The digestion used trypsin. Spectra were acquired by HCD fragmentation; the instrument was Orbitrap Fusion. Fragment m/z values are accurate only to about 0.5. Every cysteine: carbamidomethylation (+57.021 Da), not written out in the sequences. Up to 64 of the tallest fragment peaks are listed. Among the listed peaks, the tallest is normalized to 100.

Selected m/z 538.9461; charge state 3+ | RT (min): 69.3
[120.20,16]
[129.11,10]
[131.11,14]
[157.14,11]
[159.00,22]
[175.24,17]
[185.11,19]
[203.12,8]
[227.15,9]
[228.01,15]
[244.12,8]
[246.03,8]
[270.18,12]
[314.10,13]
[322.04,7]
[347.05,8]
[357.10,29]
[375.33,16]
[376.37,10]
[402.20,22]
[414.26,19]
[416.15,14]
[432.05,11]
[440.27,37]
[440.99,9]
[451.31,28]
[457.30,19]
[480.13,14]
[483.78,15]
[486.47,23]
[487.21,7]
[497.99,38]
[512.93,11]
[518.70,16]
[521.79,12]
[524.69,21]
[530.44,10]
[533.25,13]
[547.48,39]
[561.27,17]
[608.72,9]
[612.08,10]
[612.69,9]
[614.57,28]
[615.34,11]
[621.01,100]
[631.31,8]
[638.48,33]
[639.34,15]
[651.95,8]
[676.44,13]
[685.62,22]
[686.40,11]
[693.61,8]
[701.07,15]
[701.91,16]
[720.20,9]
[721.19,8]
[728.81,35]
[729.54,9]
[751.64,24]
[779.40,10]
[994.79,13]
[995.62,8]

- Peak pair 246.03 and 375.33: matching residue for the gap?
  A residue mass of 129.04, that of glutamate (E), matches the observed gap of 129.30.

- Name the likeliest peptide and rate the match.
  * [+43.0058]-DSEFVDKLVHINR	0.90

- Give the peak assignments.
  175.24 y1; 402.20 y3; 638.48 y5; 751.64 y6; 440.27 y7++; 994.79 y8; 497.99 y8++; 547.48 y9++; 621.01 y10++; 685.62 y11++; 728.81 y12++; 159.00 b1; 246.03 b2; 375.33 b3; 157.14 y1-H2O; 131.11 a1; 347.05 a3; 533.25 p-H2O+++; 120.20 imm F; 639.34 y5 iso1; 995.62 y8 iso1

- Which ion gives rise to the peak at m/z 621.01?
  The peak at m/z 621.01 is the ion y10++, which here means the last 10 residues (FVDKLVHINR), charge 2+.

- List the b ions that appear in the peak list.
  b1, b2 and b3.

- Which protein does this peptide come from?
  Small ribosomal subunit protein uS5 (rpsE, A9W4S3), residues 17 to 29.

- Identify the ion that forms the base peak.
  Identity of m/z 621.01: y10++ - the last 10 residues (FVDKLVHINR), charge 2+.